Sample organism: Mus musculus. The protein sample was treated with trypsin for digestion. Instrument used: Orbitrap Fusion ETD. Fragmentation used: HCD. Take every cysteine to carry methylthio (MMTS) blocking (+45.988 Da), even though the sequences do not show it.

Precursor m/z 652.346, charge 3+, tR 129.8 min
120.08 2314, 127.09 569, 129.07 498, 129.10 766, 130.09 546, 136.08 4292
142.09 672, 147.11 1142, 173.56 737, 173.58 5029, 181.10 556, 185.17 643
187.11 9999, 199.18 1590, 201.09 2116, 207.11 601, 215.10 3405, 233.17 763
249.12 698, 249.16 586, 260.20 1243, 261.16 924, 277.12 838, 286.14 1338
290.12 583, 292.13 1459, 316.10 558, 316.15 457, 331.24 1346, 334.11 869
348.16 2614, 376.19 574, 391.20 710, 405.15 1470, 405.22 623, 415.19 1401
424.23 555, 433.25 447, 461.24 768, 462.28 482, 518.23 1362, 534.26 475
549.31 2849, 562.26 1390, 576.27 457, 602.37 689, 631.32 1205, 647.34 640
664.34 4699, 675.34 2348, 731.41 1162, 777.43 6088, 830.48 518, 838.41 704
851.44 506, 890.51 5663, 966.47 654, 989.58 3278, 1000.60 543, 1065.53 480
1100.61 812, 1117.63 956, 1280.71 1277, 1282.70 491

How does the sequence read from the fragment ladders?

The 3+ precursor ion, m/z 652.346, has neutral mass 1954.016 Da.

y ladder, read from the C-terminal end, beginning with water plus a proton (19.018):
y1 147.11: +128.09 = K
y2 260.20: +113.09 = L/I
y3 331.24: +71.04 = A
y4 462.28: +131.04 = M
y5 549.31: +87.03 = S
y6 664.34: +115.03 = D
y7 777.43: +113.09 = L/I
y8 890.51: +113.08 = L/I
y9 989.58: +99.07 = V
y10 1117.63: +128.05 = Q
y11 1280.71: +163.08 = Y
The whole peptide (MH+) lies 674.31 above the last y ion, matching a gap (residues unknown)

The b series goes from the N-terminus, and its starting value is a proton (1.007):
b2 215.10: +214.09 = a gap (could be D + V, in either order)
b3 286.14: +71.04 = A
b4 415.19: +129.05 = E
b5 562.26: +147.07 = F
b6 675.34: +113.08 = L/I
b7 838.41: +163.07 = Y
b8 966.47: +128.06 = Q
b9 1065.53: +99.06 = V

What the steps support is [214.09]AEFLYQVLLDSMALK; they leave the rest open. L is written for L/I.

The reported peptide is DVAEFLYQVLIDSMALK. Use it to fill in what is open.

214.09: DV, 214.095 by calculation
The peptide's calculated mass is 1954.012 Da.

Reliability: very strong
Peak identities: {"147.11": "y1", "260.20": "y2", "331.24": "y3", "462.28": "y4", "549.31": "y5", "664.34": "y6", "777.43": "y7", "890.51": "y8", "989.58": "y9", "1117.63": "y10", "1280.71": "y11", "215.10": "b2", "286.14": "b3", "415.19": "b4", "562.26": "b5", "675.34": "b6", "838.41": "b7", "966.47": "b8", "1065.53": "b9", "129.10": "y1-H2O", "130.09": "y1-NH3", "1100.61": "y10-NH3", "187.11": "a2", "534.26": "a5", "201.09": "AE internal", "233.17": "FL-CO internal", "249.12": "EF-CO internal", "261.16": "FL internal", "277.12": "EF internal", "290.12": "SMA internal", "292.13": "YQ internal", "316.10": "DSM-H2O internal", "316.15": "IDS internal", "334.11": "DSM internal", "348.16": "AEF internal", "391.20": "YQV internal", "405.15": "DSMA internal", "405.22": "LYQ internal", "424.23": "FLY internal", "461.24": "AEFL internal", "120.08": "F immonium", "136.08": "Y immonium"}